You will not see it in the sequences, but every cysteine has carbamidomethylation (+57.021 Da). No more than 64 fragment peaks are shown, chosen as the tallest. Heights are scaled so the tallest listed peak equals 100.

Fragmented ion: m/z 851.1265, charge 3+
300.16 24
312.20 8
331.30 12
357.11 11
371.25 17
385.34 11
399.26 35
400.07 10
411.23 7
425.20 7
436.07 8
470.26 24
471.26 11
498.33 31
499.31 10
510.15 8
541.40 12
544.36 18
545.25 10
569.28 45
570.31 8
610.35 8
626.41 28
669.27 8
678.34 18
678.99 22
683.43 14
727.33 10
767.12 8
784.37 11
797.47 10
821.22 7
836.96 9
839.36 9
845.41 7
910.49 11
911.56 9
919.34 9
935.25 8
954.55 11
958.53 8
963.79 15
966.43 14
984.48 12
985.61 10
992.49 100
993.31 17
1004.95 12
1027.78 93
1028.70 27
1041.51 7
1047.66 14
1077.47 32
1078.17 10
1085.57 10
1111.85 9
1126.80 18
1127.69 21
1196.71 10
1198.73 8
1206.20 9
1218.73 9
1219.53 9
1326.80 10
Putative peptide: ADIVVAGGTEAVIHPLPLAAFSQM(ox)K - high, 99%
Modified residues: oxidation on M24 | Matched intensity: 58% | Bond coverage: 11 of 24
Peak assignments:
300.16 24 b3
312.20 8 unknown
331.30 12 unknown
357.11 11 unknown
371.25 17 a4
385.34 11 unknown
399.26 35 b4
400.07 10 b4 M+1
411.23 7 unknown
425.20 7 unknown
436.07 8 unknown
470.26 24 unknown
471.26 11 unknown
498.33 31 b5
499.31 10 b5 M+1
510.15 8 unknown
541.40 12 unknown
544.36 18 unknown
545.25 10 unknown
569.28 45 b6
570.31 8 b6 M+1
610.35 8 unknown
626.41 28 b7
669.27 8 unknown
678.34 18 y12++
678.99 22 unknown
683.43 14 b8
727.33 10 y6
767.12 8 unknown
784.37 11 b9 or y14++
797.47 10 unknown
821.22 7 b17++
836.96 9 unknown
839.36 9 unknown
845.41 7 parent-H2O+++
910.49 11 unknown
911.56 9 unknown
919.34 9 unknown
935.25 8 y17++
954.55 11 y18-H2O++
958.53 8 unknown
963.79 15 y18++
966.43 14 b11-H2O
984.48 12 b11
985.61 10 unknown
992.49 100 y19++
993.31 17 unknown
1004.95 12 unknown
1027.78 93 y20++
1028.70 27 unknown
1041.51 7 unknown
1047.66 14 unknown
1077.47 32 y21++
1078.17 10 unknown
1085.57 10 unknown
1111.85 9 unknown
1126.80 18 y22++
1127.69 21 unknown
1196.71 10 b13
1198.73 8 unknown
1206.20 9 unknown
1218.73 9 y11
1219.53 9 unknown
1326.80 10 unknown

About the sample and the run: The specimen is from Cutibacterium granulosum DSM 20700. The digesting enzyme was trypsin. The fragmentation method was CID, and the measurements were made on Orbitrap Fusion Lumos. Expect fragment mass errors of up to 0.5 m/z.